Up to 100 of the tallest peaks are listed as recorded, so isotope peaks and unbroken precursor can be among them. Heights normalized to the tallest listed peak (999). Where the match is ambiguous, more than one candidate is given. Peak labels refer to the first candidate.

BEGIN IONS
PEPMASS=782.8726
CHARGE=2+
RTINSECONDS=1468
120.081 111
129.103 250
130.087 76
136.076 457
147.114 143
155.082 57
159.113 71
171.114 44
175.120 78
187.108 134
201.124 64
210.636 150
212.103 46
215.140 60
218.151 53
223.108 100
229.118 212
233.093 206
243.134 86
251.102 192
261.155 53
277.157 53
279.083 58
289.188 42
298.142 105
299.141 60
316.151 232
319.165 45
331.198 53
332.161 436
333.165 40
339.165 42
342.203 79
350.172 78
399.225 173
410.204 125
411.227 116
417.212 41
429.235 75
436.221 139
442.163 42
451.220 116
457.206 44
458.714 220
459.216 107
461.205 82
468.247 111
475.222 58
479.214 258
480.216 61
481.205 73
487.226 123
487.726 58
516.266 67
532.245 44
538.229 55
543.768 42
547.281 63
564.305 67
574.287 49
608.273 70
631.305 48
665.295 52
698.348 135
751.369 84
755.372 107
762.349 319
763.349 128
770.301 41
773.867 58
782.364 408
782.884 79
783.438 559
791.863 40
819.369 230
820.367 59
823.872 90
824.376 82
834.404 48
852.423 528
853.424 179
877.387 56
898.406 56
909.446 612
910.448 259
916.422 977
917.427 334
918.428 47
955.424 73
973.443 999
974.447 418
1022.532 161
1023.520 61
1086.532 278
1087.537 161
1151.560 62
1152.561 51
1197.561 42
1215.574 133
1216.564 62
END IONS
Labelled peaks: y1+ (147.114), y2+ (218.151), y3+ (289.188), y4+ (436.221), y6+ (608.273), y7+ (665.295), y8+ (762.349), y9+ (819.369), y10+ (916.422), y10++ (458.714), y11+ (973.443), y11++ (487.226), y12+ (1086.532), y12++ (543.768), y13+ (1215.574), b2+ (251.102), b3+ (350.172), b4+ (479.214), y1-H2O+ (129.103), y1-NH3+ (130.087), y2-NH3+ (201.124), y8-CH4SO+ (698.348), y9-CH4SO+ (755.372), y10-CH4SO+ (852.423), y10-H2O+ (898.406), y11-CH4SO+ (909.446), y11-H2O+ (955.424), y12-CH4SO+ (1022.532), y13-H2O+ (1197.561), b2-H2O+ (233.093), b3-H2O+ (332.161), b4-H2O+ (461.205), b5-H2O+ (574.287), b6-H2O+ (631.305), a2+ (223.108), a4+ (451.220), precursor-H2O++ (773.867), int(GP) (155.082), int(SV-CO) (159.113), int(LG) (171.114), int(SV) (187.108), int(GPG) (212.103), int(EL-CO) (215.140), int(VE) (229.118), int(EL) (243.134), int(SVE-H2O) (298.142), int(SVE) (316.151), int(VEL) (342.203), int(VELG) (399.225), int(SVEL) (429.235), int(PGPGGD) (481.205), immonium Y (136.076), b3-H2O+ 13C (333.165), y10++ 13C (459.216), b4+ 13C (480.216), y11++ 13C (487.726), y8+ 13C (763.349), y9+ 13C (820.367), y10-CH4SO+ 13C (853.424), y11-CH4SO+ 13C (910.448), y10+ 13C (917.427), y10+ 13C2 (918.428), y11+ 13C (974.447), y12+ 13C (1087.537)
Call: YSVELGPGPGGDM(+15.99)AAK
Confidence in the match: confident, 99%
Calculated monoisotopic mass: 1563.7239 Da | Mass error: +4.3 ppm | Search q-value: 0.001 | Species: Homo sapiens | Observed mass: 1563.731 Da | Specificity: one end was not made by the enzyme | Residues whose order the peaks leave open: Y1-S2, G11-D12

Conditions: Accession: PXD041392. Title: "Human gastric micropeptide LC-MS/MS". Material from Homo sapiens was analysed. Digested with trypsin. Mass spectrometer Orbitrap Fusion Lumos, fragmentation HCD.